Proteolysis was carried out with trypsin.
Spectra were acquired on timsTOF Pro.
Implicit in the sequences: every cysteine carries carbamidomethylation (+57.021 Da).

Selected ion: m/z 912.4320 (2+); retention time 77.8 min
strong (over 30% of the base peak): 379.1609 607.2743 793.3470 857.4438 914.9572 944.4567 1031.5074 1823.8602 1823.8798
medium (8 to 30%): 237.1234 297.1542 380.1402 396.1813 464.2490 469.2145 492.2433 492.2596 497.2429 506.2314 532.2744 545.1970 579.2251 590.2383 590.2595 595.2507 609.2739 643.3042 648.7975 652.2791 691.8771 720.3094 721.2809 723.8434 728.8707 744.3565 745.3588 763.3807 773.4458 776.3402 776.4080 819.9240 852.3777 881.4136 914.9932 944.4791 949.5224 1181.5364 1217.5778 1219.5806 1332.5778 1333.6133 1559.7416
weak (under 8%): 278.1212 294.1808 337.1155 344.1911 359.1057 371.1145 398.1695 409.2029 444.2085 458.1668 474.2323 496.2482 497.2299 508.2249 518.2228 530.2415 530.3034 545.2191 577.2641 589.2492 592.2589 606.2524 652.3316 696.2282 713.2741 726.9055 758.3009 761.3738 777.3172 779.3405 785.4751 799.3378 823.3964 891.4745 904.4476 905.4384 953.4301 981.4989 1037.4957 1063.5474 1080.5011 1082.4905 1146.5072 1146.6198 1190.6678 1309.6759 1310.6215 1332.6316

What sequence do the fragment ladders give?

Precursor record: m/z 912.4320 | charge 2+ | neutral mass 1822.849 Da.

y ions in order from the C-terminus, measured from water plus a proton (19.018):
y2 294.1808: +275.1630 = a mass that would fit F + K
y3 409.2029: +115.0221 = D
y4 496.2482: +87.0453 = S
y5 643.3042: +147.0560 = F
y6 744.3565: +101.0523 = T
y7 857.4438: +113.0873 = L/I
y8 944.4791: +87.0353 = S
y9 1031.5074: +87.0283 = S
y10 1217.5778: +186.0704 = W
y? 1559.7416: +342.1638 = a mass that would fit R + W
Delta mass, final y ion to intact peptide (MH+): 264.12 = a mass that would fit T + Y

In the b series, reading runs from the N-terminus and begins at a proton (1.007):
b? 379.1609: +378.1536 = a gap that this step does not resolve
b? 492.2433: +113.0824 = L/I
b? 607.2743: +115.0310 = D
b? 793.3470: +186.0727 = W
b? 1080.5011: +287.1541 = a mass that would fit M + R
b? 1181.5364: +101.0353 = T

The complement of y 1559.7416 lies 114.04 from b 379.1609: N

Result: <264.12>NLDWSSLTFSD<275.1630>, incomplete where a mass is shown. I and L are not distinguished.

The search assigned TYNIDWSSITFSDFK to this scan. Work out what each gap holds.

264.12 = TY (calculated 264.111)
275.1630 = FK (calculated 275.163)
Total: 1822.841 Da calculated, 1822.849 Da from the precursor.

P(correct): 0.99
Peak labels:
a2	237.12
y2	294.18
b3	379.16
y3	409.20
a4	464.25
b4-H2O	474.23
b4	492.24
y4	496.25
b5-NH3	590.24
b5	607.27
y5	643.30
y6	744.36
b6-NH3	776.34
b6	793.35
y7	857.44
y8	944.48
y9	1031.51
b9	1080.50
b10	1181.54
y10	1217.58
b11-H2O	1310.62
y11	1332.63
y13	1559.74
prec	1823.86